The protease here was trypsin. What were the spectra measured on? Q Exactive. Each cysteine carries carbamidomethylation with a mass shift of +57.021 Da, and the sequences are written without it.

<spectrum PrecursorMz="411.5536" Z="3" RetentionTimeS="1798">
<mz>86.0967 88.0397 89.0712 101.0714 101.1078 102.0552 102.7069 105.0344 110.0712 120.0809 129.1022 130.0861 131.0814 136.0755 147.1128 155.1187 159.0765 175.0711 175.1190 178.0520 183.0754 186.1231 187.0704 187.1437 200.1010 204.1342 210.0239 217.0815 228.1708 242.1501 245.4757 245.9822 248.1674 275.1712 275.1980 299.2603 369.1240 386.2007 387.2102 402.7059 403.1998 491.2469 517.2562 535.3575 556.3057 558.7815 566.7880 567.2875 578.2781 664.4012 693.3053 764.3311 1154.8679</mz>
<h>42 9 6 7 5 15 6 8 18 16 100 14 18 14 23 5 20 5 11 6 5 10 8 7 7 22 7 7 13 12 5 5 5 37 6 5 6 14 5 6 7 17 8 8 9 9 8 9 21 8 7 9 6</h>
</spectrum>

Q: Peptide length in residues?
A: 12 residues long.

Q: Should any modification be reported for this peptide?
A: No reportable modification.

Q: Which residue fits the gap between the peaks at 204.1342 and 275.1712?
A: That is a gap of 71.0370, so it matches alanine (A) (residue mass 71.0371).

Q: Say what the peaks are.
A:
* 147.1128 = y1
* 204.1342 = y2
* 275.1712 = y3
* 491.2469 = y5
* 578.2781 = y6
* 693.3053 = y7
* 567.2875 = y11²⁺
* 228.1708 = b2
* 129.1022 = y1-H2O
* 130.0861 = y1-NH3
* 186.1231 = y2-H2O
* 386.2007 = y4-H2O
* 558.7815 = y11-NH3²⁺
* 86.0967 = imm(L/I)
* 88.0397 = imm(D)
* 101.0714 = imm(Q)
* 101.1078 = imm(K)
* 102.0552 = imm(E)

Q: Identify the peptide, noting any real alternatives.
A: VKLQADSSEAGK (0.99)

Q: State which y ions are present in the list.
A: y1, y2, y3, y5, y6, y7 and y11.

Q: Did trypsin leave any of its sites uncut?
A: Count: 1. Location: after K2.

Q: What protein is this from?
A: CG3509 protein (BigH1, Q8MSC4), residues 281 to 292; the same sequence is also encoded elsewhere (other genes: 1).

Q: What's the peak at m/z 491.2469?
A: It is y5 at m/z 491.2469: the last 5 residues (SEAGK), charge 1+.